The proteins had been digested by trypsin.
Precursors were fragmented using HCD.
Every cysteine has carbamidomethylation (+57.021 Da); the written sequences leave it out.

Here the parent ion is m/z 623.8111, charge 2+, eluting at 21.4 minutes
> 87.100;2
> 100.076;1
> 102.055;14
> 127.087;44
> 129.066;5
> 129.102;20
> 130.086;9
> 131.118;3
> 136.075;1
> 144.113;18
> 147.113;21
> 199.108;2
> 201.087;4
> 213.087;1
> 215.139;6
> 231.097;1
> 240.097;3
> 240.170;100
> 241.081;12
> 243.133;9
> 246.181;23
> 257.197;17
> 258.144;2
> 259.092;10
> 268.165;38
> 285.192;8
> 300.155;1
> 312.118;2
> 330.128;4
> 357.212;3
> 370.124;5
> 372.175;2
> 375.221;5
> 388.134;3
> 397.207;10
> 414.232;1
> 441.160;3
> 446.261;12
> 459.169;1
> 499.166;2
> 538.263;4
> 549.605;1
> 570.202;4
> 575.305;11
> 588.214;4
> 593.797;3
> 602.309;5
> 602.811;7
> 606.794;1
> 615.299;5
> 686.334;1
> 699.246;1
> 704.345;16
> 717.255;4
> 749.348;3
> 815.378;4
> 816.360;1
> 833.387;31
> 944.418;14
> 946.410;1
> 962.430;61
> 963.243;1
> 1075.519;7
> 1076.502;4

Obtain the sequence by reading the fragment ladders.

Neutral mass 1245.608 Da (precursor m/z 623.8111, 2+).

y fragments, read from the C-terminus, starting with one water and one proton (19.018):
y1 147.113: +128.095 = K
y2 246.181: +99.068 = V
y3 375.221: +129.040 = E
y4 446.261: +71.040 = A
y5 575.305: +129.044 = E
y6 704.345: +129.040 = E
y7 833.387: +129.042 = E
y8 962.430: +129.043 = E
y9 1075.519: +113.089 = L/I
From the last y ion to the intact peptide (MH+): 171.10 = K with the terminal +43.01

From a start of one proton (1.007), the b ions read from the N-terminal end:
b2 285.192: +284.185 = a gap that may be K + R (this step gives no order)
b3 414.232: +129.040 = E

Answer: the peptide is [Carbamyl]-KLEEEEAEVK, with calculated mass 1245.609 Da. Note that the steps do not separate L from I.

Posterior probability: 98%
Labelled peaks: {"y1": 147.113, "y2": 246.181, "y3": 375.221, "y4": 446.261, "y5": 575.305, "y6": 704.345, "y7": 833.387, "y8": 962.430, "y9": 1075.519, "y9^2": 538.263, "b2": 285.192, "b3": 414.232, "y1-H2O": 129.102, "y1-NH3": 130.086, "y3-H2O": 357.212, "y6-H2O": 686.334, "y7-H2O": 815.378, "y7-NH3": 816.360, "y8-H2O": 944.418, "b2-NH3": 268.165, "b3-NH3": 397.207, "a1": 144.113, "a2": 257.197, "prec-NH3^2": 615.299, "int. EA": 201.087, "int. LE-CO": 215.139, "int. EE-CO": 231.097, "int. EE-H2O": 241.081, "int. LE": 243.133, "int. EE": 259.092, "int. AEV": 300.155, "int. EEA-H2O": 312.118, "int. EEA": 330.128, "int. EEE-H2O": 370.124, "int. LEE": 372.175, "int. EEE": 388.134, "int. EEEA": 459.169, "E immonium": 102.055}